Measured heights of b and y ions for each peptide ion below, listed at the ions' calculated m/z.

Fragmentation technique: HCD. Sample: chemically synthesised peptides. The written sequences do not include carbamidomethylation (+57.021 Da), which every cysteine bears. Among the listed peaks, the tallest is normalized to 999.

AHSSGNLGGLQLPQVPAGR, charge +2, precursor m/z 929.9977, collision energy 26
175.119	28	y1
209.103	355	b2
232.140	37	y2
296.135	137	b3
383.167	29	b4
400.230	999	y4
499.299	96	y5
554.232	91	b6
667.316	270	b7
724.410	927	y7
781.359	64	b9
825.950	105	y17^2
837.494	207	y8
894.443	255	b10
965.553	205	y9
1022.501	215	b11
1078.637	33	y10
1135.585	640	b12
1192.680	352	y12
1305.764	93	y13
1360.697	32	b14
1459.765	263	b15
1563.860	68	y16
1650.892	116	y17

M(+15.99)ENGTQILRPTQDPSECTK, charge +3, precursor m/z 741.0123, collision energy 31
147.113	277	y1
248.160	327	y2
277.085	330	b2
391.128	132	b3
408.191	233	y3
549.197	95	b5
659.806	195	y11^2
716.348	458	y12^2
721.319	999	y6
772.891	325	y13^2
836.920	411	y14^2
887.444	207	y15^2
915.954	681	y16^2
972.976	594	y17^2
1037.497	179	y18^2
1162.505	112	y10

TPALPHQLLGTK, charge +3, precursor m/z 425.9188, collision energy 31
147.113	291	y1
199.108	94	b2
248.160	36	y2
270.145	65	b3
305.182	161	y3
398.737	336	y7^2
418.266	127	y4
429.745	30	b8^2
447.264	999	y8^2
503.806	158	y9^2
531.350	157	y5
539.324	237	y10^2
587.851	151	y11^2
659.409	194	y6
796.468	91	y7
893.520	340	y8
1006.604	31	y9
1077.641	21	y10

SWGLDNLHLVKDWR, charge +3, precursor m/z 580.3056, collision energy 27
175.119	13	y1
274.119	200	b2
331.140	38	b3
361.198	258	y2
408.740	5	y6^2
444.224	4	b4
476.225	10	y3
477.269	18	y7^2
533.811	11	y8^2
568.298	6	b10^2
590.833	33	y9^2
604.320	22	y4
648.346	81	y10^2
689.859	17	b12^2
703.389	28	y5
704.888	55	y11^2
733.399	999	y12^2
816.473	28	y6
826.439	17	y13^2
953.532	30	y7

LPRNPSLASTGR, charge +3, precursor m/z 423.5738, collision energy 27
167.098	3	y3^2
175.119	41	y1
210.614	14	y4^2
211.144	6	b2
232.140	43	y2
241.148	14	b4^2
246.132	17	y5^2
289.674	44	b5^2
302.674	12	y6^2
333.188	360	y3
333.190	360	b6^2
389.732	34	b7^2
394.717	25	y8^2
420.220	595	y4
425.251	11	b8^2
468.767	3	b9^2
481.288	216	b4
491.257	999	y5
529.789	71	y10^2
578.315	694	y11^2
604.341	457	y6
665.373	312	b6
691.373	45	y7
778.457	96	b7
788.426	10	y8
849.494	16	b8
902.469	5	y9

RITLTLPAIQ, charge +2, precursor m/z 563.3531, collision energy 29
147.076	999	y1
260.160	380	y2
270.192	5	b2
293.190	3	b5^2
331.198	12	y3
349.732	49	b6^2
371.240	7	b3
398.258	278	b7^2
428.250	425	y4
433.777	103	b8^2
484.324	22	b4
490.319	20	b9^2
541.334	34	y5
585.372	79	b5
698.456	716	b6
795.509	5	b7
866.546	748	b8
979.630	653	b9